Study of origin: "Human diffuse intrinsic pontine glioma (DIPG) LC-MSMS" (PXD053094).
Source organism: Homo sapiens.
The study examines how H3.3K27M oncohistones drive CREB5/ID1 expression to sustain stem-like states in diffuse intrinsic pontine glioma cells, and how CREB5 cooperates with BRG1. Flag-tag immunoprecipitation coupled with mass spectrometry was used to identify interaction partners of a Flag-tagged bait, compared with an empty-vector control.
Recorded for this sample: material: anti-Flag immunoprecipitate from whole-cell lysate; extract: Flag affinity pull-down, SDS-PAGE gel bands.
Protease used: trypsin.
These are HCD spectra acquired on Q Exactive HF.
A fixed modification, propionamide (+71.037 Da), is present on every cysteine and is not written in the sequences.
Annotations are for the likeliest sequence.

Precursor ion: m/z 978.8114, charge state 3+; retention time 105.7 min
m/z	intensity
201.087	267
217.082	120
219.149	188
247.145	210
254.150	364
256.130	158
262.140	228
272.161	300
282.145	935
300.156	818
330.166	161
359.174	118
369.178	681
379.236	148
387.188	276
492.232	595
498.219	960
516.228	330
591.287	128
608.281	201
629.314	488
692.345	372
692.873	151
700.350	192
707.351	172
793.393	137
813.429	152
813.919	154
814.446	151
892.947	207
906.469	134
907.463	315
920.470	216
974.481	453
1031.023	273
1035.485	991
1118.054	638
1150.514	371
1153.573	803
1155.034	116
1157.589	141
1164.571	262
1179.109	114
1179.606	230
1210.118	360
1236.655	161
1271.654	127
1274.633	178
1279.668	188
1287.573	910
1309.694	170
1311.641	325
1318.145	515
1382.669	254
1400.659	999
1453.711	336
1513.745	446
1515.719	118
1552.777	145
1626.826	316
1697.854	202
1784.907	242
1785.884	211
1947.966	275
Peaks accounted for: 262.140 is y2 +DK | 492.232 is y4 +TE | 591.287 is y5 +V | 692.345 is y6 +T | 920.470 is y8 +EV | 1035.485 is y9 +D | 1150.514 is y10 +D | 1287.573 is y11 +H | 1400.659 is y12 +L | 1513.745 is y13 +I | 1626.826 is y14 +L | 813.919 is y14++ | 1697.854 is y15 +A | 892.947 is y16++ +S | 1947.966 is y17 +Y | 974.481 is y17++ | 1031.023 is y18++ +I | 1118.054 is y19++ +C | 1153.573 is y20++ +A | 1210.118 is y21++ +L | 1274.633 is y22++ +E | 1318.145 is y23++ +S | 201.087 is b2 +(ac)-AS | 300.156 is b3 +V | 387.188 is b4 +S | 516.228 is b5 +E | 629.314 is b6 +L | 700.350 is b7 +A | 1784.907 is b16 | 1382.669 is y12-H2O | 282.145 is b3-H2O | 369.178 is b4-H2O | 498.219 is b5-H2O | 272.161 is a3 | 217.082 is int. SE | 330.166 is int. SEL | 359.174 is int. LAC
Sequence: (ac)-ASVSELACIYSALILHDDEVTVTEDK (prob. 0.99)
PTMs: acetylation on the N-terminus
Theoretical neutral mass: 2933.4216 Da
Bond coverage: 21 of 25
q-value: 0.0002
Taxon: Homo sapiens